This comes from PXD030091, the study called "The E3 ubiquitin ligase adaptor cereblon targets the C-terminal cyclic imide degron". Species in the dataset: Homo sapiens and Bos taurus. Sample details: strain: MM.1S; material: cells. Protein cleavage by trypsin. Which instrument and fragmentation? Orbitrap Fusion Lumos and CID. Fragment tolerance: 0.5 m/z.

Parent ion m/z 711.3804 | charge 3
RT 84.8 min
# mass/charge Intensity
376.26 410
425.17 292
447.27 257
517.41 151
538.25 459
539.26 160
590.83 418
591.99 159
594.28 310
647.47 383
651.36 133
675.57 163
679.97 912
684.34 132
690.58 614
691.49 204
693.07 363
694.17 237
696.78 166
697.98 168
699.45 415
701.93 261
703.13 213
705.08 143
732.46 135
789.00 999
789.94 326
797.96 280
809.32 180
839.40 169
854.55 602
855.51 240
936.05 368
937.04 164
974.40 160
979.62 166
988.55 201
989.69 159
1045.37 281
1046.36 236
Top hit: (tmt)-AM(ox)TTGAIAAM(ox)LSTILYSR (prob. 90%)
Molecular formula: C89[13C]4H159N22[15N]O29S2
Backbone bonds with an ion: 8 of 17
Observed mass: 2131.119 Da
Residues the ladder does not order: A1-A9, S12-T13
Peak labels: 425.17: y3, 538.25: y4, 651.36: y5, 839.40: y7, 517.41: b9(2+), 590.83: b10(2+), 647.47: b11(2+), 797.96: b14(2+), 854.55: b15(2+), 936.05: b16(2+), 979.62: b17(2+), 732.46: b13-H2O(2+), 789.00: b14-H2O(2+), 539.26: y4+i